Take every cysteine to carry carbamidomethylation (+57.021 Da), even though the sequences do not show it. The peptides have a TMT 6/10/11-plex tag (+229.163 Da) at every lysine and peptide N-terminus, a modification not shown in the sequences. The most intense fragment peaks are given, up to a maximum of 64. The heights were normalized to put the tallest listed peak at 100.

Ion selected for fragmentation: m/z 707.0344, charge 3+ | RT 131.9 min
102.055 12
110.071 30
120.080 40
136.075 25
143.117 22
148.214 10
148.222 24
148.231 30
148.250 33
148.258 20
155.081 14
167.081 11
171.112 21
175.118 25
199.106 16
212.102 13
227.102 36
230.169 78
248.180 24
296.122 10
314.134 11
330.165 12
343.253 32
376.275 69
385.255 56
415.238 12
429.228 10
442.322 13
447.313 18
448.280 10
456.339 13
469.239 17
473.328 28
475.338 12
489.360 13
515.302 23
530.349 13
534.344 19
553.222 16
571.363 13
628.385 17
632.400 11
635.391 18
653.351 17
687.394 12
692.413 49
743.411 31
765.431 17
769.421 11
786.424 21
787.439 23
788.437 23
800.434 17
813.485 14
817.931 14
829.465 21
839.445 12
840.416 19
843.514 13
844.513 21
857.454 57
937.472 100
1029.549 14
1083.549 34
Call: GLDLN[Deamidated]GGPEVPGGPEDPLR (99%)
PTMs: deamidation on N5 | Molecular formula: C89[13C]4H148N23[15N]O32 | Monoisotopic mass: 2118.0796 Da | Matched intensity: 37% | From protein: Anion exchange protein (SLC4A1, A0ABI7ZBZ1) | Residues: 403-421 | Organism: Felis catus | Neutral mass: 2118.081 Da
Fragment ions:
* 937.47 = y9
* 230.17 = cleaved tag
* 857.45 = b7
* 385.26 = y3
* 1083.55 = b9
* 743.41 = b5
* 175.12 = y1
* 515.30 = b3
* 829.47 = a7
* 840.42 = y8
* 469.24 = y9++
* 628.39 = b4
* 800.43 = b6
* 553.22 = int PGGPED
* 212.10 = int GGP
* 102.06 = imm E
* 839.45 = b7-H2O

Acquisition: Sampled organism(s): Felis catus. Experimental condition: material: kidney cortex. The proteins had been digested by trypsin. Acquisition instrument: Orbitrap Fusion Lumos.